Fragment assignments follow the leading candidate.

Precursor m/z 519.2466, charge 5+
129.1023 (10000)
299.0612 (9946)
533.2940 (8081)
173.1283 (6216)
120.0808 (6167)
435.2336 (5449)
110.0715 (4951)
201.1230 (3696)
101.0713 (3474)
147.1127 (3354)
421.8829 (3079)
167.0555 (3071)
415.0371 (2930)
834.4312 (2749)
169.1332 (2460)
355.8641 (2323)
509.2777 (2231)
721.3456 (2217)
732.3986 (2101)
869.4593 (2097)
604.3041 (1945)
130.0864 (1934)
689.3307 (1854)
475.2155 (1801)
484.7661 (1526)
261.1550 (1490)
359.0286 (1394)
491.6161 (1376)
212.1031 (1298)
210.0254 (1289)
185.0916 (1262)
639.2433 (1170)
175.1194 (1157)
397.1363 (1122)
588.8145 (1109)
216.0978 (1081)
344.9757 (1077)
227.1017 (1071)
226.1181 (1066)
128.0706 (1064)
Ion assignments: 147.1127 is y(1) +K, 261.1550 is y(2) +N, 604.3041 is y(6), 732.3986 is y(7) +K, 869.4593 is y(8) +H, 435.2336 is y(8)(2+), 484.7661 is y(9)(2+) +V, 533.2940 is y(10)(2+) +P, 355.8641 is y(10)(3+), 689.3307 is y(19)(3+), 212.1031 is b(2) +NP, 129.1023 is y(1)-H2O, 130.0864 is y(1)-NH3, 588.8145 is y(11)-NH3(2+), 397.1363 is b(4)-NH3, 173.1283 is internal SL-CO, 201.1230 is internal SL, 216.0978 is internal SQ, 226.1181 is internal QP, 101.0713 is immonium Q, 110.0715 is immonium H, 120.0808 is immonium F
Candidate sequences: {"NPDSLGNEHNSFSQPVHKGNTANK": "very likely, 90%"}
Formula: C108H166N36O39
Matched intensity: 64%
Backbone bonds with an ion: 9 of 23
Observed mass: 2591.197 Da
Residues whose order the peaks leave open: N1-P2, D3-L5, G6-Q14, G19-A22

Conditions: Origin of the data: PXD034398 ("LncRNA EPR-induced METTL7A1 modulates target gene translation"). The sample originates from Mus musculus. The enzyme used for digestion was trypsin. Instrument for these spectra: Q Exactive.